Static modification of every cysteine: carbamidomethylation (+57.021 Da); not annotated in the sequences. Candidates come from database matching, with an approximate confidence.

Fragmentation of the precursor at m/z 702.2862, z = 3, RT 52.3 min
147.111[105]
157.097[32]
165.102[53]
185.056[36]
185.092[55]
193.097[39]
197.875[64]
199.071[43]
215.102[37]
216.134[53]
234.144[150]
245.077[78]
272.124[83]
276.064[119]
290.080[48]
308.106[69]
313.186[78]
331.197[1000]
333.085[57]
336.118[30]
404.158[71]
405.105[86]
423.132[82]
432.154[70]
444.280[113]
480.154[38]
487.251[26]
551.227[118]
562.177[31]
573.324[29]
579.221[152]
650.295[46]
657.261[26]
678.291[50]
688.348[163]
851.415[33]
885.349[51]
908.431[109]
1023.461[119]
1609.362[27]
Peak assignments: 147.11 y(1) | 157.10 y(3)-H2O^2+ | 185.09 PS internal | 215.10 VD internal | 216.13 y(2)-H2O | 234.14 y(2) | 245.08 ED internal | 272.12 DGV internal | 276.06 CD internal | 290.08 CE internal | 308.11 b(2) | 313.19 y(3)-H2O | 331.20 y(3) | 333.09 CDG internal | 336.12 DGY internal | 405.11 DCE internal | 423.13 b(3) | 432.15 CDGV internal | 444.28 y(4) | 480.15 b(4) | 551.23 a(5) | 573.32 y(5) | 579.22 b(5) | 650.30 a(6) | 678.29 b(6) | 688.35 y(6) | 851.42 y(7) | 908.43 y(8) | 1023.46 y(9)
Rank 1: FCDGVVDCEDGYDEIPSK
Estimated confidence: secure
PTMs: only the fixed ones
Chemical formula: C88H129N21O35S2
Calculated mass: 2103.8401 Da
Mass error: -1.6 ppm
Backbone bonds with an ion: 14 of 17
Order not fixed by the main ion series: F1-C2, D7-E9

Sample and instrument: Taxon: Schistosoma mansoni. Conditions of this sample: material: esophageal fragment of adult worm; time: adult, 45 days after mouse infection. Proteolysis was carried out with trypsin. The peptides were measured on Q Exactive HF.